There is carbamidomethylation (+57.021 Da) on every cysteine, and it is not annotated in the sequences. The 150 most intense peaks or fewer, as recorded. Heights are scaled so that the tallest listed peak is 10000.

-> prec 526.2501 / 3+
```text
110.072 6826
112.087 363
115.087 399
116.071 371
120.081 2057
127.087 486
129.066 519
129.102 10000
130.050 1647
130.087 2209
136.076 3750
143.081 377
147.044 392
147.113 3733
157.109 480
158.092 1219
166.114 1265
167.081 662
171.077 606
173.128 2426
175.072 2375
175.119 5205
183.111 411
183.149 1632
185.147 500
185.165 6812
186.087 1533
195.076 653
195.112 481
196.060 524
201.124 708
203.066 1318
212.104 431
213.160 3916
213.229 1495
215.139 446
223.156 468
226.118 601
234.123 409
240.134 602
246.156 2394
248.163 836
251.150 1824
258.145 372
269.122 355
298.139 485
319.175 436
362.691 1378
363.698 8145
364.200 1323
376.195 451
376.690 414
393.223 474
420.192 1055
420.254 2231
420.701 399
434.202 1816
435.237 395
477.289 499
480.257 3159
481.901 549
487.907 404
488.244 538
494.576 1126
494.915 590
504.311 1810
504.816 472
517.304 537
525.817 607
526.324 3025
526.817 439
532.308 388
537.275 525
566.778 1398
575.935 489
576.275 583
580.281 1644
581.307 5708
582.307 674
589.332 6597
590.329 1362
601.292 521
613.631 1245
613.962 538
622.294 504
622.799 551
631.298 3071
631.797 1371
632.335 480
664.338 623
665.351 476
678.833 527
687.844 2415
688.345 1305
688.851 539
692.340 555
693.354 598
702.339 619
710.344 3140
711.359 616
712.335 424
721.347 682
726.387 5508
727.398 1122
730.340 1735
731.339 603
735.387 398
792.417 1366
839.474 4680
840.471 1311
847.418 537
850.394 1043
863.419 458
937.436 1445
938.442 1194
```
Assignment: DSLEREHETSFAR (confident)
Mods: none
Error: +0.5 ppm
Backbone bonds with an ion: 12 of 12
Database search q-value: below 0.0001
From protein: Microtubule-associated protein futsch (DPMN_103399, A0A9D4H9P8)
Location: 1139-1151
Peak annotations: imm. H at 110.07, imm. R-NH3 at 112.09, imm. F at 120.08, y1-H2O+ at 157.11, y1-NH3+ at 158.09, a2+ at 175.07, y1+ at 175.12, b2+ at 203.07, y2+ at 246.16, b3-H2O+ at 298.14, y3-NH3+ at 376.20, y3+ at 393.22, b7++ at 434.20, y4+ at 480.26, y12+++ at 487.91, y12+++ 13C at 488.24, y9++ at 566.78, y5+ at 581.31, y5+ 13C at 582.31, b5+ at 601.29, y10-H2O++ at 622.29, y10-H2O++ 13C at 622.80, y10++ at 631.30, y10++ 13C at 631.80, y11-H2O++ at 678.83, y11++ at 687.84, y11++ 13C at 688.35, y11++ 13C2 at 688.85, y6-H2O+ at 692.34, a6+ at 702.34, y6+ at 710.34, b6-H2O+ at 712.34, b6+ at 730.34, b6+ 13C at 731.34

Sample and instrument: Source species: Dreissena polymorpha. Digested with trypsin. Instrument of acquisition: Q Exactive.